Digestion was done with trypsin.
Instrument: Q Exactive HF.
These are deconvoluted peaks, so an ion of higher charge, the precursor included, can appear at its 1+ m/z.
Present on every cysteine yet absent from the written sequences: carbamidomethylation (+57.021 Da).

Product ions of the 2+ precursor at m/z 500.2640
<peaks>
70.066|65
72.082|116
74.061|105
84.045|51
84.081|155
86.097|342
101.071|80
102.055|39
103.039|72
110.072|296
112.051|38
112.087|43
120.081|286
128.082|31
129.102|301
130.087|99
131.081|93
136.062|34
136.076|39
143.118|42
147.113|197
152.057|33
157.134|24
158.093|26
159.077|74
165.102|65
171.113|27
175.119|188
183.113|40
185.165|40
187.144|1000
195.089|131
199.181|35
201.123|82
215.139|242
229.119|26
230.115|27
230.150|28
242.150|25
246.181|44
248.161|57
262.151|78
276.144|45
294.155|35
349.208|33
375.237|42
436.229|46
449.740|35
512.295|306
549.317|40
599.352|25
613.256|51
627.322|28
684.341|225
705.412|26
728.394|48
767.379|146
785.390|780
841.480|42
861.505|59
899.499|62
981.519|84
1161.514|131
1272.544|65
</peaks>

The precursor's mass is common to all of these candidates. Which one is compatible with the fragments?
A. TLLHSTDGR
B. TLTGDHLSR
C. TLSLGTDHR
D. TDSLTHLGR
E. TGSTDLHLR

Chosen: B (TLTGDHLSR). Matches among the b and y ions: 4 for A, 9 for B, 4 for C, 2 for D and 3 for E.

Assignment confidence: 0.99
Peak labels: 175.119 = y1, 262.151 = y2, 375.237 = y3, 512.295 = y4, 627.322 = y5, 684.341 = y6, 785.390 = y7, 449.740 = y8^2, 215.139 = b2, 158.093 = y1-NH3, 767.379 = y7-H2O, 74.061 = a1, 187.144 = a2, 131.081 = int(TG-CO), 159.077 = int(TG), 183.113 = int(LS-H2O), 201.123 = int(LS), 86.097 = imm. L/I, 110.072 = imm. H, 112.087 = imm. R-NH3